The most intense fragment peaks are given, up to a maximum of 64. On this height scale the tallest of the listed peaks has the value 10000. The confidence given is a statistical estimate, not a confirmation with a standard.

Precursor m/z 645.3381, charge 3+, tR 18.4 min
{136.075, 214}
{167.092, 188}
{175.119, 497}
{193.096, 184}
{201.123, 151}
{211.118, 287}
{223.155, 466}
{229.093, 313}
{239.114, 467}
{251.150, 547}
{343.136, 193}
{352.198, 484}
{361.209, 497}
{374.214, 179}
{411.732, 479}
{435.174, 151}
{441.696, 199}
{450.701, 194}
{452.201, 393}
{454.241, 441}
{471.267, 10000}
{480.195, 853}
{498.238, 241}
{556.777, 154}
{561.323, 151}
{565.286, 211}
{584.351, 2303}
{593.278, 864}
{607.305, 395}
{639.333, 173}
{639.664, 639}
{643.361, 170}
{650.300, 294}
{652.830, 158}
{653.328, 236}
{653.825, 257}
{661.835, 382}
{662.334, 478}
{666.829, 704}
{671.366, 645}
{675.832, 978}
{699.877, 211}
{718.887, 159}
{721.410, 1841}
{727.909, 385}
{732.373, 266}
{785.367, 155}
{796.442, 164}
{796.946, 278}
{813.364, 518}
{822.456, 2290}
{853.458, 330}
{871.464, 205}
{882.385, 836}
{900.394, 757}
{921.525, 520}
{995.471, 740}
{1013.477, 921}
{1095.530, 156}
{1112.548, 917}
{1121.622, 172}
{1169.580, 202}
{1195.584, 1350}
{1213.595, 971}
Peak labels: imm. Y (136.075) | y1 (175.119) | int. SL (201.123) | int. TH-CO (211.118) | int. HL-CO (223.155) | b2 (229.093) | int. TH (239.114) | int. HL (251.150) | b3 (343.136) | int. THI (352.198) | y7++ (361.209) | y4 (374.214) | y8++ (411.732) | b8-H2O++ (441.696) | b8++ (450.701) | a4 (452.201) | y5-NH3 (454.241) | y5 (471.267) | b4 (480.195) | b9-H2O++ (498.238) | b10++ (556.777) | y11++ (561.323) | a5 (565.286) | y6 (584.351) | b5 (593.278) | b11++ (607.305) | precursor-H2O+++ (639.333) | precursor-NH3+++ (639.664) | b6 (650.300) | b12-H2O++ (666.829) | y13++ (671.366) | b12++ (675.832) | y7 (721.410) | y14++ (727.909) | b13++ (732.373) | a7 (785.367) | y15++ (796.442) | y15++ M+1 (796.946) | b7 (813.364) | y8 (822.456) | y16++ (853.458) | b8-H2O (882.385) | b8 (900.394) | y9 (921.525) | b9-H2O (995.471) | b9 (1013.477) | b10-NH3 (1095.530) | b10 (1112.548) | b11-H2O (1195.584) | b11 (1213.595)
Best hit: [Carbamidomethyl]-GNNHLGYSLVTHIPAGAR
Estimated confidence: favoured
Observed mass: 1932.992 Da

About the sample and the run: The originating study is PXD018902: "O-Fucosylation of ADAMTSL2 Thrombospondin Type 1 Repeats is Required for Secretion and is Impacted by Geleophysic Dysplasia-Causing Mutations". The sample derives from Mus musculus. Conditions of this sample: strain: HEK293T (expression host); material: purified recombinant ADAMTSL2-Myc-6xHis protein. Proteins were digested with trypsin. Spectra were acquired by HCD fragmentation; the instrument was Q Exactive.